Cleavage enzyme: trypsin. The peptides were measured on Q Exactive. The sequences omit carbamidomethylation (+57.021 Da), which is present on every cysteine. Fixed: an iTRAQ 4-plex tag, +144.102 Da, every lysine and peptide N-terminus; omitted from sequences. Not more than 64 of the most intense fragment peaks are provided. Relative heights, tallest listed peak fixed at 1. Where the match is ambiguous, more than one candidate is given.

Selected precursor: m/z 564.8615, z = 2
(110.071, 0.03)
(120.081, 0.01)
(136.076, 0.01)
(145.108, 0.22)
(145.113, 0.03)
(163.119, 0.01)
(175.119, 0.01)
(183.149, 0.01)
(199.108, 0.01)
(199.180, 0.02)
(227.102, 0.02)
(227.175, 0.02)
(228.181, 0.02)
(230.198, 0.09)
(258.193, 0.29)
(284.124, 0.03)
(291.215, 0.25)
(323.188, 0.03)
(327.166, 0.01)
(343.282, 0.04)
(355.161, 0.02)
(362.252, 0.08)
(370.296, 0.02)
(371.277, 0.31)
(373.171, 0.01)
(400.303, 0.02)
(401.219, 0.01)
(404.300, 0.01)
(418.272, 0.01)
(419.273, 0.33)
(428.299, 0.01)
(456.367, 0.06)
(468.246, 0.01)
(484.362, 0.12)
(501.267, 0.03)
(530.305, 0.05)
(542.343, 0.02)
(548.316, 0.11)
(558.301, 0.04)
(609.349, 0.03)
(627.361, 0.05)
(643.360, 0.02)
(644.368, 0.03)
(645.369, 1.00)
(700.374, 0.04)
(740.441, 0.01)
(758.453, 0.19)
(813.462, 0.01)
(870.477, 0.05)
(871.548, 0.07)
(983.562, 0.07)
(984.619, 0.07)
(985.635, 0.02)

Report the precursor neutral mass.
It is 1127.708 Da, since (m/z − 1.00728) × 2 gives that value.

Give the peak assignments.
291.215 y1+ | 362.252 y2+ | 419.273 y3+ | 548.316 y4+ | 645.369 y5+ | 323.188 y5++ | 758.453 y6+ | 258.193 b1+ | 371.277 b2+ | 484.362 b3+ | 530.305 y4-H2O+ | 627.361 y5-H2O+ | 740.441 y6-H2O+ | 230.198 a1+ | 343.282 a2+ | 456.367 a3+ | 199.108 int(PE-CO) | 199.180 int(IL-CO) | 227.102 int(PE) | 227.175 int(IL) | 284.124 int(PEG) | 355.161 int(PEGA) | 145.108 tag ion

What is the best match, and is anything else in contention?
- IILPEGAK (good, 90%)

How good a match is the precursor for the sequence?
The m/z should be 564.8652 in theory, so the error is -6.5 ppm.